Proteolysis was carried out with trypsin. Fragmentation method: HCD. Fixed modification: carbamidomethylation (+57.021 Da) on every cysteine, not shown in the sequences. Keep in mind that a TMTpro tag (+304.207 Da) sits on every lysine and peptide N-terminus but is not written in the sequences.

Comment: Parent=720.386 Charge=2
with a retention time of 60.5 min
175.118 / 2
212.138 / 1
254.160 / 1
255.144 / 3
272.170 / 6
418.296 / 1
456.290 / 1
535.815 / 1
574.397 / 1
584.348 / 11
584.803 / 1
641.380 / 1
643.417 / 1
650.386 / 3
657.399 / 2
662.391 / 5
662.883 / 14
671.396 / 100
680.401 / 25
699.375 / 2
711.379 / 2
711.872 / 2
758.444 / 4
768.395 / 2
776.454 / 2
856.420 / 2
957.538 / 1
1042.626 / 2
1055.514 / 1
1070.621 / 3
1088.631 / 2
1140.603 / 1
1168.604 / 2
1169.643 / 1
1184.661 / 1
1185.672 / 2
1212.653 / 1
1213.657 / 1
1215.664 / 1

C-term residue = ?
It is arginine (R).

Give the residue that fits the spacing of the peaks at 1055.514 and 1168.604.
The spacing of 113.090 matches leucine or isoleucine (L/I), whose residue mass is 113.084.

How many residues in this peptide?
The peptide is 10 residues long.

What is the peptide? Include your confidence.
{"LRS(ph)DGAAIPR": "confident"}

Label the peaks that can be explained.
y1 at 175.118, y2-H2O at 254.160, y2-NH3 at 255.144, y2 at 272.170, b1 at 418.296, y4 at 456.290, b8-H3PO4^2 at 535.815, b2 at 574.397, y6 at 584.348, b8^2 at 584.803, b3-H3PO4 at 643.417, precursor-H3PO4^2 at 671.396, y7 at 699.375, precursor-H2O^2 at 711.379, precursor-NH3^2 at 711.872, b4-H3PO4 at 758.444, y8-H3PO4 at 768.395, b4 at 856.420, b7-H3PO4 at 957.538, b7 at 1055.514, b8-H3PO4 at 1070.621, a8 at 1140.603, b8 at 1168.604

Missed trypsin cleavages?
The number of missed sites is 1: after R2.

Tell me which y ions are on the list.
y1, y2, y4, y6 and y7.

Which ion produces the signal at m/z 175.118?
The ion y1 gives the peak at m/z 175.118; it corresponds to the last residue (R), charge 1+.